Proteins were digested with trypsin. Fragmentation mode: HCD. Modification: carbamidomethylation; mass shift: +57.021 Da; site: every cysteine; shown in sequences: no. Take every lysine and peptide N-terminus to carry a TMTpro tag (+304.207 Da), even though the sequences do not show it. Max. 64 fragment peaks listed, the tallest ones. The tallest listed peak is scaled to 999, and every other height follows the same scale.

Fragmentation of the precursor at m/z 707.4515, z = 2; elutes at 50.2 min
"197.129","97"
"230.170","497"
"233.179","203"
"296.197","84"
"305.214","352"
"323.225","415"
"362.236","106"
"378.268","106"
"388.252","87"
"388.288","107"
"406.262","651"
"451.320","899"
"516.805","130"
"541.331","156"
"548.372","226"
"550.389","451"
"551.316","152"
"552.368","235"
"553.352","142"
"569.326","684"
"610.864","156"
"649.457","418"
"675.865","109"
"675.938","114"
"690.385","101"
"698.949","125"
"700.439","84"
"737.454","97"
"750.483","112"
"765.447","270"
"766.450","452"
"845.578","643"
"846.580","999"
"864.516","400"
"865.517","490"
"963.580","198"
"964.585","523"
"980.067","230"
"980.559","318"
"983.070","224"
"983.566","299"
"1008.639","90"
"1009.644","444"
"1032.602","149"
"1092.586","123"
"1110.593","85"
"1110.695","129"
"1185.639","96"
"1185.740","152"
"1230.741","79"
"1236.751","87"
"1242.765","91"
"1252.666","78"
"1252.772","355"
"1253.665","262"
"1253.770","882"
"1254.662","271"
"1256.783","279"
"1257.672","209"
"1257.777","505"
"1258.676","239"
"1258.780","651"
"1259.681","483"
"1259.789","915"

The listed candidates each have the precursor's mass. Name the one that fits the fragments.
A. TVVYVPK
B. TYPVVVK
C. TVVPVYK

It's B: TYPVVVK.

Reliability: 0.95
Peak assignments: 296.197 = internal PVV, 305.214 = tag ion, 378.268 = a1, 406.262 = b1, 451.320 = y1, 541.331 = a2, 550.389 = y2, 551.316 = b2-H2O, 569.326 = b2, 649.457 = y3, 737.454 = a4, 765.447 = b4, 845.578 = y5, 864.516 = b5, 963.580 = b6, 1008.639 = y6